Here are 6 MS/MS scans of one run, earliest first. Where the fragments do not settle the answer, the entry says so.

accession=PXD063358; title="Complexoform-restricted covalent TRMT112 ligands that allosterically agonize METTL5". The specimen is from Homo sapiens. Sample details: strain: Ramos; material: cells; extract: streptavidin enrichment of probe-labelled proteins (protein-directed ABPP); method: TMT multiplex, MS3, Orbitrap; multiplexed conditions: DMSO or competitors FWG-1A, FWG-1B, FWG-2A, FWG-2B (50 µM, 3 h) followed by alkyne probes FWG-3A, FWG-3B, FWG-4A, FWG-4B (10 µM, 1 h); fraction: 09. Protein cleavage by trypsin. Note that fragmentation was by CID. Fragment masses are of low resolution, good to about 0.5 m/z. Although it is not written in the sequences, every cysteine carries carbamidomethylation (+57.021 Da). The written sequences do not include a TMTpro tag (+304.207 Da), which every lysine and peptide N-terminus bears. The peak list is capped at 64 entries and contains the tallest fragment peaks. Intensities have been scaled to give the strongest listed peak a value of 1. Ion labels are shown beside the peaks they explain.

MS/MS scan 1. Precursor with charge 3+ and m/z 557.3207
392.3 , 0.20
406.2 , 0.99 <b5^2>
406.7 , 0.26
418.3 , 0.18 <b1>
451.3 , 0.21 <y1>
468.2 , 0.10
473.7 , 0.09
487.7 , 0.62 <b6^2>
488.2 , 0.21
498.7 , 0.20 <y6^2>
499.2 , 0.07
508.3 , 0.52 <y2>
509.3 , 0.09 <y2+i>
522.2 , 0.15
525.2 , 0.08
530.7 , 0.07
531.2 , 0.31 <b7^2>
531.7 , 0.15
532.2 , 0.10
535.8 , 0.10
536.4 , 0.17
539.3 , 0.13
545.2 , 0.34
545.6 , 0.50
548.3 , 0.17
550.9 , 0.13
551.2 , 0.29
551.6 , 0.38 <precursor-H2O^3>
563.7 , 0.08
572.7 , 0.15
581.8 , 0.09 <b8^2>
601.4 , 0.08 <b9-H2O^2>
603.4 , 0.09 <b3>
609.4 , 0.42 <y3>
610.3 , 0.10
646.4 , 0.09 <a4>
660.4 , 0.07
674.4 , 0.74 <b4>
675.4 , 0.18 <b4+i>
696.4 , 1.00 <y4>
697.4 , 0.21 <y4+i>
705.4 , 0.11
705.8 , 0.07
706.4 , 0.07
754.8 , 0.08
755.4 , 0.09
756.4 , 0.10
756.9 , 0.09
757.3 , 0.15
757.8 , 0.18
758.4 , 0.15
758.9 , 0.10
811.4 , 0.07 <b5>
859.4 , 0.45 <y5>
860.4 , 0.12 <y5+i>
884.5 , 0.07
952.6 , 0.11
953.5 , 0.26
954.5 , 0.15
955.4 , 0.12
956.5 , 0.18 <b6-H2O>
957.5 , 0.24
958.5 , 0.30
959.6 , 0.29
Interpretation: LNAAHYSTGK (very high, 99%)
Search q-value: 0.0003 | Residues the ladder does not order: N2-A3

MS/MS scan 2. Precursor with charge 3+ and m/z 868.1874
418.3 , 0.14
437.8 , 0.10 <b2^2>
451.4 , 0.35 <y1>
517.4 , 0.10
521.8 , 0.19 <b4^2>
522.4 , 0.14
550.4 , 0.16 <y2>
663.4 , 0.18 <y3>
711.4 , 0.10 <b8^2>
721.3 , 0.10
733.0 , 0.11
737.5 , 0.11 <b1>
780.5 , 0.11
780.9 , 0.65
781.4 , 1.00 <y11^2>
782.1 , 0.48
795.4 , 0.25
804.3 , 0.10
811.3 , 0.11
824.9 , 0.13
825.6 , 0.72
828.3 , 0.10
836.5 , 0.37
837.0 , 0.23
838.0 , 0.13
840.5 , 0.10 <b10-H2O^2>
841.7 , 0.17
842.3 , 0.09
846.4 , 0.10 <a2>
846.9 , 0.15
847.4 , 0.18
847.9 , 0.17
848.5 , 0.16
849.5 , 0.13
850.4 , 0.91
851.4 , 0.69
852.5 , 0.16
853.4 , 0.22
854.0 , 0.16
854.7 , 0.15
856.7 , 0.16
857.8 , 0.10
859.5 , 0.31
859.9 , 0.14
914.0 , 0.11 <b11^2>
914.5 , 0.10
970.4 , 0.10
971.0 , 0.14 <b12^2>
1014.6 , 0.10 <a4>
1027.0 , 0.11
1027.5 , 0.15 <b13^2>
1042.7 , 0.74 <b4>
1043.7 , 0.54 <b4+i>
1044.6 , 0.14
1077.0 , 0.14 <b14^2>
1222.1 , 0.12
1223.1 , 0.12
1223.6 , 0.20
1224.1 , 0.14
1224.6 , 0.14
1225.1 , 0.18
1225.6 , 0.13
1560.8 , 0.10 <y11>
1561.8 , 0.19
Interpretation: KHPAPPPSNYEILVK (very high, 99%)
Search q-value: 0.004 | Residues the ladder does not order: P3-A4, P5-S8, N9-E11

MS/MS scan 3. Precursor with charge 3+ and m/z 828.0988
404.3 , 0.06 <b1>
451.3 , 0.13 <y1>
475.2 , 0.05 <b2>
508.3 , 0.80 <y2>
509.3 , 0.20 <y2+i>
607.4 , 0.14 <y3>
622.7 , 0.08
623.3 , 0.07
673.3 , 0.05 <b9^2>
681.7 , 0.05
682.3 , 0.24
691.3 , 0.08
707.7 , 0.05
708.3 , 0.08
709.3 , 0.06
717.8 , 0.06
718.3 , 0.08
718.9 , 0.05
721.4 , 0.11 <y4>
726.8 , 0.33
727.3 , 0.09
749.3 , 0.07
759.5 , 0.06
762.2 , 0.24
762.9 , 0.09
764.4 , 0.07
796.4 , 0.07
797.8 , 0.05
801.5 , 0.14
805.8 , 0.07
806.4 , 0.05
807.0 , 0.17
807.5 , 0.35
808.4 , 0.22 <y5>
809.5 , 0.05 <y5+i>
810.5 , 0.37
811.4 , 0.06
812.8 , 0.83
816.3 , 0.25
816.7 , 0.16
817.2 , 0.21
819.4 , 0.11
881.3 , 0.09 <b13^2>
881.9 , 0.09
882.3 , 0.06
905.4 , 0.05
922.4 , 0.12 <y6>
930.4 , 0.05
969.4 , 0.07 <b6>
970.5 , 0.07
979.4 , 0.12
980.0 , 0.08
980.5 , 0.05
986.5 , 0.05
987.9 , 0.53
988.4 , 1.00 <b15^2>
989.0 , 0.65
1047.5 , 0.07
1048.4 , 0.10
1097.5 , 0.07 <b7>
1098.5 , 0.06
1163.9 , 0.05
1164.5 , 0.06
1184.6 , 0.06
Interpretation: VAFAEFQM[+15.9949]TSQNSNVGK (high, 90%)
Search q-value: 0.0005 | Residues the ladder does not order: F3-F6, M8-T9, S10-Q11

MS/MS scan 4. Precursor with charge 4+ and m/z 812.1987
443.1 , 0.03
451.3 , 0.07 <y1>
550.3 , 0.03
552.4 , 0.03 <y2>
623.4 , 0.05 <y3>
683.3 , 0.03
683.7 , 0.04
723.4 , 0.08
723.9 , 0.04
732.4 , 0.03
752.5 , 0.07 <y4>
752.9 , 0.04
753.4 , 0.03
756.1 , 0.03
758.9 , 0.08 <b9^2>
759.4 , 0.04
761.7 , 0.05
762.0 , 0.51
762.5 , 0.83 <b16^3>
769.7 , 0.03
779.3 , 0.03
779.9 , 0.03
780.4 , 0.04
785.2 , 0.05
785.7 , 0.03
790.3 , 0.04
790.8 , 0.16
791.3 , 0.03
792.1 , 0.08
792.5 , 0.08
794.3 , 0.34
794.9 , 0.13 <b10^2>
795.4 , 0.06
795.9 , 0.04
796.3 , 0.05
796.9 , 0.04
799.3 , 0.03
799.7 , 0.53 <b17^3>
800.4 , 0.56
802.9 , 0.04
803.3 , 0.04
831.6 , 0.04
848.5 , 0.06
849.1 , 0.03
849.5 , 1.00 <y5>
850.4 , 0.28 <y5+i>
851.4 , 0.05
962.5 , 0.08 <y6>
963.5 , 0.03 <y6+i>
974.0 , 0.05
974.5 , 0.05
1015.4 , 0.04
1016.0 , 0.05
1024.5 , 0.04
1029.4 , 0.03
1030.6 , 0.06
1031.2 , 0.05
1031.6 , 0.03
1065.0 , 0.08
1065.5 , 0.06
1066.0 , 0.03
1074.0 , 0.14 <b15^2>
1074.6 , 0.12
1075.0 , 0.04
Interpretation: YKGGTCAVAAPFDTVHIPEATK (very high, 99%)
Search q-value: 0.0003 | Residues the ladder does not order: Y1-A9, P11-V15

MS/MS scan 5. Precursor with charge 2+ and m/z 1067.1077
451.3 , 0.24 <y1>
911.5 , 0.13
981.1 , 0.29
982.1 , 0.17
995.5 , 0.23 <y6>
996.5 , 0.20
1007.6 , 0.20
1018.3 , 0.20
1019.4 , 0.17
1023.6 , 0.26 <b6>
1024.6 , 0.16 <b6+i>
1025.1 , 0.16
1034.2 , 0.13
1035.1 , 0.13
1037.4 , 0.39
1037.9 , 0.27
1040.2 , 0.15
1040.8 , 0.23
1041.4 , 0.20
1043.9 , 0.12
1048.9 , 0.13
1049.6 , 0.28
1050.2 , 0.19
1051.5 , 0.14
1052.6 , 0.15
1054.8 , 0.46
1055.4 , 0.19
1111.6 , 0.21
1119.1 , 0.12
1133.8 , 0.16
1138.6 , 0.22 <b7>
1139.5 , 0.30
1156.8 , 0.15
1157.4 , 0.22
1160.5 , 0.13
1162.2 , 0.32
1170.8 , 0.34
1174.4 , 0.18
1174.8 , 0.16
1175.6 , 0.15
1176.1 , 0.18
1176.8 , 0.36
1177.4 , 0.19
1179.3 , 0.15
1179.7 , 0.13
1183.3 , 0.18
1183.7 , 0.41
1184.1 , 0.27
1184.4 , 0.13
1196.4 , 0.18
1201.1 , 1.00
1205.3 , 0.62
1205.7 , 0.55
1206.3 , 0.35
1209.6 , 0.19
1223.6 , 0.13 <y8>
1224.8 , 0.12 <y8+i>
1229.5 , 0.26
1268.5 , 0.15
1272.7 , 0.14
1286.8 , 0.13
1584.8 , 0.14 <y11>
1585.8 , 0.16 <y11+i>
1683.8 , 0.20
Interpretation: EDFTLLDFINAVK (high, 90%)
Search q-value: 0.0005 | Residues the ladder does not order: E1-D2, F3-L5, F8-V12

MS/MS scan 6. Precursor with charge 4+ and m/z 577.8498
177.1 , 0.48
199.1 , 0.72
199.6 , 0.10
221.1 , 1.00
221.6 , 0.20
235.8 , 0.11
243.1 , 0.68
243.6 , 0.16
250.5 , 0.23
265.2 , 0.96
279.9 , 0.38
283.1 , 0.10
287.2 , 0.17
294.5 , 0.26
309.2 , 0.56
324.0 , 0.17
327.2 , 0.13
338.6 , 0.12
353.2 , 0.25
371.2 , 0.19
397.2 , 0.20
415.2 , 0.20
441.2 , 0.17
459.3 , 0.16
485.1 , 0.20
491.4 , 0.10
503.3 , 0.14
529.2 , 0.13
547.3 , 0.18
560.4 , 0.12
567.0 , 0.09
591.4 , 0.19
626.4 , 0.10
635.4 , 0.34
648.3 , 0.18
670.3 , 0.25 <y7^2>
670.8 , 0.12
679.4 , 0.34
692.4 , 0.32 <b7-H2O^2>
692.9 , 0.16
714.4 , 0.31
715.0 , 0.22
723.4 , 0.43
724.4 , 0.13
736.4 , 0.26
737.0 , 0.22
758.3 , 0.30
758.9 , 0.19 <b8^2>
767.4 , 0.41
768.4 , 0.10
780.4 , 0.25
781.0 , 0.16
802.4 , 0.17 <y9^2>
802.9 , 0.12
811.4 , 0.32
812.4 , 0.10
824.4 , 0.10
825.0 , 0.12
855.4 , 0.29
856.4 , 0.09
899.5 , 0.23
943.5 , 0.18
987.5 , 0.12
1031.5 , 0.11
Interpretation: IVTSTYKDGKGAR (moderate, 80%)